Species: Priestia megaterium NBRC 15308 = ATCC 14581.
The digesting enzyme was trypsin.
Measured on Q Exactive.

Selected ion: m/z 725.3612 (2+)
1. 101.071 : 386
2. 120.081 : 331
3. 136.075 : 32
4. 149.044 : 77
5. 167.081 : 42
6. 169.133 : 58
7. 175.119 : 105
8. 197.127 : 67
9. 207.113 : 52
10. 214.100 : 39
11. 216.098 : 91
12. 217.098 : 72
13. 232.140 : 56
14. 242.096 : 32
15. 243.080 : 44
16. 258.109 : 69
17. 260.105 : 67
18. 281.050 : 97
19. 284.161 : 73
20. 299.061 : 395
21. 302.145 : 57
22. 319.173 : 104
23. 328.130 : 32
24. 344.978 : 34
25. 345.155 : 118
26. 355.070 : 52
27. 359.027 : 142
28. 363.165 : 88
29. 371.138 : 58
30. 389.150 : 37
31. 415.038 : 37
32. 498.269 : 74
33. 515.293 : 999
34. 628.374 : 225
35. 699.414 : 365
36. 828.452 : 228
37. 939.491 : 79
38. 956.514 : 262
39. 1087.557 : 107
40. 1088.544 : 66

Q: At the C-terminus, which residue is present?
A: Arginine, R.

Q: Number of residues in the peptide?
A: Residue count: 13.

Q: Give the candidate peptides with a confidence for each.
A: FSQMQEALPVSGR
Est. probability: 0.99
Next best: none

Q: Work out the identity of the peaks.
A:
* 101.071 = immonium Q
* 120.081 = immonium F
* 169.133 = internal-PV-CO
* 175.119 = y1
* 197.127 = internal-PV
* 207.113 = a2
* 216.098 = internal-SQ
* 217.098 = b2-H2O
* 232.140 = y2
* 258.109 = internal-QE
* 260.105 = internal-QM
* 284.161 = internal-PVS
* 302.145 = y3-NH3
* 319.173 = y3
* 345.155 = b3-H2O
* 363.165 = b3
* 371.138 = internal-MQE-H2O
* 389.150 = internal-MQE
* 498.269 = y5-NH3
* 515.293 = y5
* 628.374 = y6
* 699.414 = y7
* 828.452 = y8
* 939.491 = y9-NH3
* 956.514 = y9
* 1087.557 = y10

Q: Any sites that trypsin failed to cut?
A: No, none.

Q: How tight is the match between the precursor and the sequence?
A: Using the theoretical m/z of 725.3614, one obtains an error of -0.2 ppm.

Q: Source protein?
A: HxlR-like helix-turn-helix family protein (BG04_4260, A0A0B6A7K6), residues 36 to 48.